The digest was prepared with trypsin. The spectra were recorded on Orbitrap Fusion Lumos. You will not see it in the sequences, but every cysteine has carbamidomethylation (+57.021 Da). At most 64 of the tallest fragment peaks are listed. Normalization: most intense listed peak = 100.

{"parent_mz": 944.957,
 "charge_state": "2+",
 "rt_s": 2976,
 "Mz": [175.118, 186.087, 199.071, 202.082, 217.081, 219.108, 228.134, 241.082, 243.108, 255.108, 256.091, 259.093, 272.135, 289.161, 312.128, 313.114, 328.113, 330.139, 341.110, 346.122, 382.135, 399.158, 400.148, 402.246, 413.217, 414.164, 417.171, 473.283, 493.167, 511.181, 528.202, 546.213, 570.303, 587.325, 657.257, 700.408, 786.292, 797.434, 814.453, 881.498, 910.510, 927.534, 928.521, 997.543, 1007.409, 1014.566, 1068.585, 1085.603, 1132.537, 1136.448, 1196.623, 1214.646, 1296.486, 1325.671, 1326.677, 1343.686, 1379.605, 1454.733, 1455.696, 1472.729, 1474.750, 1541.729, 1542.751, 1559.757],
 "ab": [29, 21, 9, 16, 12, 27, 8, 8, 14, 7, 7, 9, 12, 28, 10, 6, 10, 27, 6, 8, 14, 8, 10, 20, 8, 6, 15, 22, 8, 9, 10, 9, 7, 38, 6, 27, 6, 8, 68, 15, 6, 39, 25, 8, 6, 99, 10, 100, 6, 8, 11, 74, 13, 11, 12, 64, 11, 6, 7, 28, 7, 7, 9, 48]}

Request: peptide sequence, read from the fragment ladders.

A precursor at m/z 944.957 with charge 2+ means a neutral mass of 1887.899 Da.

The y-ion series, read from the C-terminus, with a start of 19.018 (water plus a proton):
y1 175.118: +156.100 = R
y2 289.161: +114.043 = N
y3 402.246: +113.085 = L/I
y4 473.283: +71.037 = A
y5 587.325: +114.042 = N
y6 700.408: +113.083 = L/I
y7 814.453: +114.045 = N
y8 927.534: +113.081 = L/I
y9 1014.566: +87.032 = S
y10 1085.603: +71.037 = A
y11 1214.646: +129.043 = E
y12 1343.686: +129.040 = E
y13 1472.729: +129.043 = E
y14 1559.757: +87.028 = S
Step from the final y ion to the whole peptide (MH+): 329.15 = a gap, not read here

b series (read from the N-terminus; start 1.007, a proton):
b(n) 202.082: +201.075 = a mass that would fit N + S
b(n) 330.139: +128.057 = Q
b(n) 417.171: +87.032 = S
b(n) 546.213: +129.042 = E

These steps get as far as (201.075 Da)QSEEEASLNLNALNR, leaving the gaps open. L stands for leucine or isoleucine, which have the same mass.

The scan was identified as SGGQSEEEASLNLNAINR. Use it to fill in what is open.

201.075 = SGG (calculated 201.075)
Calculated mass 1887.892 Da; observed 1887.899 Da.

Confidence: 0.99
Peak assignments: 175.118 = y1 | 186.087 = int(GQ) | 199.071 = int(SE-H2O) | 202.082 = b3 | 217.081 = int(SE) | 228.134 = int(LN) | 241.082 = int(EE-H2O) | 243.108 = int(GGQ) | 259.093 = int(EE) | 272.135 = y2-NH3 | 289.161 = y2 | 312.128 = b4-H2O | 313.114 = b4-NH3 | 328.113 = int(SEE-H2O) | 330.139 = b4 | 346.122 = int(SEE) | 399.158 = b5-H2O | 400.148 = b5-NH3 | 402.246 = y3 | 417.171 = b5 | 473.283 = y4 | 528.202 = b6-H2O | 546.213 = b6 | 570.303 = y5-NH3 | 587.325 = y5 | 700.408 = y6 | 786.292 = b8-H2O | 814.453 = y7 | 910.510 = y8-NH3 | 927.534 = y8 | 997.543 = y9-NH3 | 1014.566 = y9 | 1068.585 = y10-NH3 | 1085.603 = y10 | 1214.646 = y11 | 1325.671 = y12-H2O | 1326.677 = y12-H2O 13C | 1343.686 = y12 | 1455.696 = y13-NH3 | 1472.729 = y13 | 1559.757 = y14